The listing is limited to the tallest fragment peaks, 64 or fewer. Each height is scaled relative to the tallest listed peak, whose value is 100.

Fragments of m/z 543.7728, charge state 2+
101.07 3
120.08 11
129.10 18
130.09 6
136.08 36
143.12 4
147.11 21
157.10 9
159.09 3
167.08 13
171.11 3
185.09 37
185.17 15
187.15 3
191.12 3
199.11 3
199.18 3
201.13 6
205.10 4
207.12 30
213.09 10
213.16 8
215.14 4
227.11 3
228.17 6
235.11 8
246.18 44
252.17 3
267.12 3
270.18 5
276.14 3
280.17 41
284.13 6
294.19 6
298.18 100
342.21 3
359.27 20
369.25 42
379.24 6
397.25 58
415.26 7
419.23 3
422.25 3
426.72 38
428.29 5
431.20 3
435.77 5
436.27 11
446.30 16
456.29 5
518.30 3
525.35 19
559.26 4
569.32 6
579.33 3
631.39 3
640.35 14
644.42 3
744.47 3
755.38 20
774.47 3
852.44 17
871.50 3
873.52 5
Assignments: 101.07 = Imm-Q, 120.08 = Imm-F, 129.10 = y1-H2O, 130.09 = y1-NH3, 136.08 = Imm-Y, 147.11 = y1, 207.12 = a2, 235.11 = b2, 284.13 = internal-APD, 294.19 = y2, 422.25 = y3, 426.72 = y7++, 431.20 = internal-PDAF, 559.26 = internal-PDAFQ, 569.32 = y4, 640.35 = y5, 755.38 = y6, 852.44 = y7
Possible peptides:
1) YAPDAFQFK: confident
Modifications: none
Elemental formula: C53H71N11O14
Theoretical neutral mass: 1085.5182 Da
Precursor error: +11.8 ppm

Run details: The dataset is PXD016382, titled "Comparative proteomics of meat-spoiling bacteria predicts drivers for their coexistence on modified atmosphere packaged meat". Sample conditions: material: bacterial cells; medium: meat simulation medium; time: exponential growth phase. The sample was digested using trypsin. MS/MS on Q Exactive HF-X, fragmentation by HCD.